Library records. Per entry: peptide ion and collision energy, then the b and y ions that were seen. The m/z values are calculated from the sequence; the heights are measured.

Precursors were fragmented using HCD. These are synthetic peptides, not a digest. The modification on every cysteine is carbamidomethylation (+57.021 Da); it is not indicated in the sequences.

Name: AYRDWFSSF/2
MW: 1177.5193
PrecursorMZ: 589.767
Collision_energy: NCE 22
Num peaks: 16
166.086 639 y1
235.108 80 b2
253.118 839 y2
340.150 270 y3
391.209 70 b3
420.195 50 b6++
463.711 80 b7++
487.219 90 y4
506.236 60 b4
507.227 160 b8++
673.298 20 y5
692.315 210 b5
839.383 829 b6
926.416 999 b7
944.426 90 y7
1013.448 679 b8

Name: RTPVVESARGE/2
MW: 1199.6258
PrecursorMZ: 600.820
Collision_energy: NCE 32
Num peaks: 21
205.082 230 y2
258.156 390 b2
341.698 20 b6++
361.183 40 y3
385.214 20 b7++
432.220 40 y4
454.277 190 b4
472.246 230 y9++
498.783 899 b9++
519.252 549 y5
522.770 80 y10++
527.294 320 b10++
553.346 290 b5
648.295 210 y6
682.388 569 b6
747.363 230 y7
769.420 160 b7
840.457 260 b8
846.432 80 y8
943.484 999 y9
1044.532 609 y10

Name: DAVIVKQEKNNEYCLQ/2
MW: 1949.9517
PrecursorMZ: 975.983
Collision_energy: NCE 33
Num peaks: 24
147.076 120 y1
187.071 290 b2
260.160 110 y2
286.140 999 b3
399.224 430 b4
420.191 60 y3
498.292 100 b5
583.254 10 y4
620.338 10 b11++
684.859 20 b12++
754.446 70 b7
766.391 30 b13++
846.406 10 b14++
883.488 70 b8
902.949 10 b15++
1068.478 30 y8
1125.626 20 b10
1197.521 30 y9
1239.669 20 b11
1325.579 20 y10
1368.712 20 b12
1453.674 40 y11
1531.775 10 b13
1552.742 10 y12

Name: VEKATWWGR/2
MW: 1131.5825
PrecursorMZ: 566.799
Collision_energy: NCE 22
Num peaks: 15
175.119 20 y1
229.118 170 b2
232.140 30 y2
357.213 70 b3
418.220 90 y3
428.250 140 b4
452.743 999 y7++
517.264 260 y8++
529.298 60 b5
604.299 150 y4
705.347 360 y5
715.377 70 b6
776.384 589 y6
904.479 270 y7
1033.521 20 y8